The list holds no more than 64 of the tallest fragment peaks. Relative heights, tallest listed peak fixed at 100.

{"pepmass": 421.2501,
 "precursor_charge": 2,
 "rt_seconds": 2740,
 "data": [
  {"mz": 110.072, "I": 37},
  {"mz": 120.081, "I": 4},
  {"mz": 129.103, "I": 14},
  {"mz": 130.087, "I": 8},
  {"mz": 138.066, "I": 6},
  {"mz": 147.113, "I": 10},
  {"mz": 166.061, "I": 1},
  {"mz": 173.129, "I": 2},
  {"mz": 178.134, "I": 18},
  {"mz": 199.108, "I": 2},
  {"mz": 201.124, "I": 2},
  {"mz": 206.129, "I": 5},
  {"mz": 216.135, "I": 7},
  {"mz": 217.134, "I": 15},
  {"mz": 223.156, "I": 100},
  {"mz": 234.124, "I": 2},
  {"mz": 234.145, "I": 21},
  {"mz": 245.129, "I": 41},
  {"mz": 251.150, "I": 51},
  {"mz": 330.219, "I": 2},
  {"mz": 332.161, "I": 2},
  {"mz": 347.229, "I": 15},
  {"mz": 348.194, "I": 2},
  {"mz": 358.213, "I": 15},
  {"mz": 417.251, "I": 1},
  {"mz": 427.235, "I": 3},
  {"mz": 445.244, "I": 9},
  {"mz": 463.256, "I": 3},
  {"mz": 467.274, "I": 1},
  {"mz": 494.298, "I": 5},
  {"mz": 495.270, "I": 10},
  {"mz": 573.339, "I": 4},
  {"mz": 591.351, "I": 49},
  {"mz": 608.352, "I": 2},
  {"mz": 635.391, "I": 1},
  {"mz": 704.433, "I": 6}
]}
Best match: HIPFISK
Conf.: 0.99
Other candidates: none close
Mods: none; Chemical formula: C41H64N10O9; Calculated monoisotopic mass: 840.4858 Da; Bond coverage: 6 of 6
Explained peaks: a2 (223.156); b2 (251.150); y5 (591.351); internal-PF (245.129); H immonium (110.072); y2 (234.145); internal-PF-CO (217.134); internal-IPF (358.213); y3 (347.229); y1-H2O (129.103); b4 (495.270); y1 (147.113); internal-PFIS (445.244); y1-NH3 (130.087); y2-H2O (216.135); y6 (704.433); y4 (494.298); F immonium (120.081); y5-H2O (573.339); internal-IS-CO (173.129); b5 (608.352); internal-IS (201.124); b6++ (348.194); a4 (467.274)

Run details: The specimen is from Homo sapiens. These are HCD spectra.